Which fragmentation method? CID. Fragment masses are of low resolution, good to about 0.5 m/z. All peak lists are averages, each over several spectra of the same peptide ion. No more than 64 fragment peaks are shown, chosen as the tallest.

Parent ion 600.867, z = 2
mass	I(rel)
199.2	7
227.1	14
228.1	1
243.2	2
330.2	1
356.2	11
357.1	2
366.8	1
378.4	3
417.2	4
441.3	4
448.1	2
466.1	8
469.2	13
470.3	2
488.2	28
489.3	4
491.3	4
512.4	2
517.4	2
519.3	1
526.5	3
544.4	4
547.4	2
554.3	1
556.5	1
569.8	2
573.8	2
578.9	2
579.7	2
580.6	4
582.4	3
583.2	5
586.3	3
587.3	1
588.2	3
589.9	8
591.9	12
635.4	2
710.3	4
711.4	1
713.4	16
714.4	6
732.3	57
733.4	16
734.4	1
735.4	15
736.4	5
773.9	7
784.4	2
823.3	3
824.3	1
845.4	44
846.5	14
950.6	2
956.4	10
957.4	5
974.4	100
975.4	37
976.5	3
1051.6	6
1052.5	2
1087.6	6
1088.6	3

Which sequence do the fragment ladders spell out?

For the precursor at m/z 600.867 in charge state 2+, the neutral mass is 1199.719 Da.

Take water plus a proton (19.018) as the start and read the y series from the C-terminus:
y? 488.2: +469.2 = an open gap
y? 732.3: +244.1 = a gap that fits D + E, or F + P, or L/I + M, or M(+15.99) + P (order open)
y? 845.4: +113.1 = L/I
y? 974.4: +129.0 = E
y? 1087.6: +113.2 = L/I
Delta mass, final y ion to intact peptide (MH+): 113.1 = L/I

b series | from N-terminus | start H+ (1.007):
b2 227.1: +226.1 = a gap that fits E + P, or L/I + L/I (order open)
b4 469.2: +242.1 = a gap that fits E + L/I, or K/Q + N (order open)
b5 582.4: +113.2 = L/I
b6 713.4: +131.0 = M
Gap from the last b ion to MH+ - H2O: 469.3 = an open gap

Reading, N- to C-terminus: LLELLM(469.2 Da) (unresolved stretches are given as masses). L = Leu or Ile.

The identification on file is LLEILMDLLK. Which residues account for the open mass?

469.2: DLLK, 469.290 by calculation
Peptide mass: 1199.720 Da (calculated).

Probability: 0.99
Peak assignments: a2 (199.2) | b2 (227.1) | b3 or y3-17 (356.2) | a4 (441.3) | b4 (469.2) | y4 (488.2) | y4 isotope (489.3) | y9^2 (544.4) | b5 (582.4) | parent-18^2 (591.9) | b6 (713.4) | y6 (732.3) | y6 isotope (733.4) | y7 (845.4) | y7 isotope (846.5) | y8-18 (956.4) | y8 (974.4) | y8 isotope (975.4) | y9 (1087.6) | y9 isotope (1088.6)